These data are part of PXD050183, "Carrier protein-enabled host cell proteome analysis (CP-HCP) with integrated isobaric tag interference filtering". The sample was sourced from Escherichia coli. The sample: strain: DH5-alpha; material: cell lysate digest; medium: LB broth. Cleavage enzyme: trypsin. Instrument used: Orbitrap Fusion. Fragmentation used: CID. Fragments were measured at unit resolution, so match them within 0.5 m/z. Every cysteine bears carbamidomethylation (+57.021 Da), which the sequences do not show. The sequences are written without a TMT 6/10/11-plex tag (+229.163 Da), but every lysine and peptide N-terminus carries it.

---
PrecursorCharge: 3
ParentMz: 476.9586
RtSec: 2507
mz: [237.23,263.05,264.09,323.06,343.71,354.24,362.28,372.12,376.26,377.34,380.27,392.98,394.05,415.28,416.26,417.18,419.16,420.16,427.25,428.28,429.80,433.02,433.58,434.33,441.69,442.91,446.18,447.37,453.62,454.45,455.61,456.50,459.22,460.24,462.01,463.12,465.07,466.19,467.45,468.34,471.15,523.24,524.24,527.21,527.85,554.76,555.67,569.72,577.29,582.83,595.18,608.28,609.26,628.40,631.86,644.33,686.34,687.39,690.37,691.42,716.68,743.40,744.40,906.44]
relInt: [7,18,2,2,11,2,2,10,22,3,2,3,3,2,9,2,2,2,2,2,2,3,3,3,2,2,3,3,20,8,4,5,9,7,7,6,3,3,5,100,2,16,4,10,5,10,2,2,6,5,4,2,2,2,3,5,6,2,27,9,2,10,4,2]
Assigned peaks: 376.26 -> y1 | 453.62 -> b6(2+) | 523.24 -> y2 | 343.71 -> y3(2+) | 527.21 -> b7(2+) or b3-18 | 743.40 -> b5 | 372.12 -> b5(2+) | 686.34 -> y3 | 644.33 -> b4 | 744.40 -> b5+i | 524.24 -> y2+i | 446.18 -> b2 | 377.34 -> y1+i | 428.28 -> b2-18 | 906.44 -> b6 | 442.91 -> y5(2+) | 687.39 -> y3+i
Candidate sequences:
1. SEVVVYFK (prob. 99%)
Elemental formula: C63[13C]8H111N11[15N]2O17
Theoretical neutral mass: 1427.8430 Da
Intensity explained: 29%
Bond coverage: 6 of 7
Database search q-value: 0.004
From protein: Glucose-6-phosphate 1-dehydrogenase (zwf, Q8XCJ6)
Species: Escherichia coli
Observed mass: 1427.854 Da